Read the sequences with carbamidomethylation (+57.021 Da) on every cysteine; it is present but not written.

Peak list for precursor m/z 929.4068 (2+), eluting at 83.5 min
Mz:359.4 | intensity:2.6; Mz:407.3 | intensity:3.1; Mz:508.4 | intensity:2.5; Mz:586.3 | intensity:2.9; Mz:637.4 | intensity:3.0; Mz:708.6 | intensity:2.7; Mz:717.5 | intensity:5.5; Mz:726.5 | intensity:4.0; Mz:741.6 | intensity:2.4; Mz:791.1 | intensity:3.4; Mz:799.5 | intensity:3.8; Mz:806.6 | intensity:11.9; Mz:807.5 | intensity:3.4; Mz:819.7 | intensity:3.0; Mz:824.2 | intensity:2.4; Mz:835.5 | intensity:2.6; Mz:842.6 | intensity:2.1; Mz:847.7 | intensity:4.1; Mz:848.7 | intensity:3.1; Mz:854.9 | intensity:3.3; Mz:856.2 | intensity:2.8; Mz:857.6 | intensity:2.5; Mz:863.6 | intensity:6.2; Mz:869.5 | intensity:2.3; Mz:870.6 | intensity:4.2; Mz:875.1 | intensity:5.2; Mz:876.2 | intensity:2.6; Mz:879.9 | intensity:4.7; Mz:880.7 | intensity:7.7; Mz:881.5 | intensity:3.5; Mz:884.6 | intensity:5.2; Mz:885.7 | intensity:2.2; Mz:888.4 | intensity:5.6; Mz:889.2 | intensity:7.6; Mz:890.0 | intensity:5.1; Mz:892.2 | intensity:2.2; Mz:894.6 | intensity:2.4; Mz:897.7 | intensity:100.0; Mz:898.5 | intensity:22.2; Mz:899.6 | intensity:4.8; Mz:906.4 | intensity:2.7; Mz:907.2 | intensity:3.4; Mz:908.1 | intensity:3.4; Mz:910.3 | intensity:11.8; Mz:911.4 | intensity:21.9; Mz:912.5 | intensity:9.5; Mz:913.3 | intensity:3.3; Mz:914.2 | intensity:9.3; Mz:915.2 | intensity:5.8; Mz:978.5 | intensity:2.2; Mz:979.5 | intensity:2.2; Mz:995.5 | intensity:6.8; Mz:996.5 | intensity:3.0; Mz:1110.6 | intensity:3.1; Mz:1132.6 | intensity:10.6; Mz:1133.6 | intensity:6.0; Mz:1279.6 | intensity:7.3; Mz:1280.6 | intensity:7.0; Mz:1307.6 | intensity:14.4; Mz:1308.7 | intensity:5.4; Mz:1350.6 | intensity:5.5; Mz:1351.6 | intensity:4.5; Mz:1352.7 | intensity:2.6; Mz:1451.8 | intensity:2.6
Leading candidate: VM(+15.99)CTAFHDNEETFLK (confidence 0.99)
PTMs: oxidation on M2; Elemental formula: C80H120N20O27S2; Theoretical neutral mass: 1856.8073 Da; Precursor mass error: -4.5 ppm; Explained intensity: 14%; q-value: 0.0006; Source protein: Albumin (ALB, P02768); Residues: 146-160; Organism: Homo sapiens; Measured neutral mass: 1856.799 Da; Termini: one end was not made by the enzyme
Annotation:
- y3, 407.3
- y4, 508.4
- y5, 637.4
- y13++, 806.6
- y8, 995.5
- y8 isotope, 996.5
- y9, 1132.6
- y9 isotope, 1133.6
- y10, 1279.6
- y10 isotope, 1280.6

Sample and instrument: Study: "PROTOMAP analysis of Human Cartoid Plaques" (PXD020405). Organism(s): Homo sapiens. Recorded for this sample: material: carotid atherosclerotic plaque tissue; clinical group: carotid atherosclerosis; method: SDS-PAGE in-gel tryptic digest, label-free LC-MS/MS; fraction: gel band 8. enzyme=trypsin. Fragmentation was done with CID. Expect fragment mass errors of up to 0.5 m/z.